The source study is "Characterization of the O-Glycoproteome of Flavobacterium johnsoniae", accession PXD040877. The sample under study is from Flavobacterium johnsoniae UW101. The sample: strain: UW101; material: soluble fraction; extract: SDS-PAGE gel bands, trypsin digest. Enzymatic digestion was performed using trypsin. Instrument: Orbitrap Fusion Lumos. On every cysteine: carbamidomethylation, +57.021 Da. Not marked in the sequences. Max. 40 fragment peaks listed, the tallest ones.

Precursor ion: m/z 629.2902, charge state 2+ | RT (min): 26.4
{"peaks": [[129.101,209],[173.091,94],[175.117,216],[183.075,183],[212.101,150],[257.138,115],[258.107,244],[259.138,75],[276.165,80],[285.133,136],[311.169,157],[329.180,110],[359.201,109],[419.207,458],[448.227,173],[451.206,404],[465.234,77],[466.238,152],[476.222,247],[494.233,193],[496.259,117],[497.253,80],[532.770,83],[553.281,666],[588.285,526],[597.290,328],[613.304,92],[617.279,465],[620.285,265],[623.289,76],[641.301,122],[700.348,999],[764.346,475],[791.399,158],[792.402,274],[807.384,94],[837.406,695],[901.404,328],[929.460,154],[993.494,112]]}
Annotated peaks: {"y6-CH4SO+": 700.348, "y7-CH4SO+": 837.406, "y5-CH4SO+": 553.281, "y6+": 764.346, "y5+": 617.279, "y7-CH4SO++": 419.207, "y7++": 451.206, "y7+": 901.404, "parent-CH4SO++": 597.290, "parent-H2O++": 620.285, "b5-H2O+": 476.222, "b3+": 258.107, "y1+": 175.117, "b5+": 494.233, "b2-H2O+": 183.075, "a5+": 466.238, "b6+": 641.301, "y4-CH4SO+": 496.259, "y9-CH4SO+": 993.494, "y3-CH4SO+": 359.201, "a2+": 173.091, "a6+": 613.304, "y2+": 276.165, "b6-H2O+": 623.289, "y2-NH3+": 259.138}
Interpretation: EAGVHFGHM(+15.99)TR
Probability correct: 0.90
Close rivals: EAGVHFGH(+15.99)MTR - 0.05
Localization is not certain.
Chemical formula: C53H80N18O16S; Calculated mass: 1256.5720 Da; Error: -4.9 ppm; Intensity explained: 74%; Protein match: Small ribosomal subunit protein uS2 (rpsB, A5FJG9); Protein positions: 12-22; Protein's organism: Flavobacterium johnsoniae; Observed mass: 1256.566 Da; Peptide ends: one end was not made by the enzyme; Residues the ladder does not order: E1-G3, G7-M9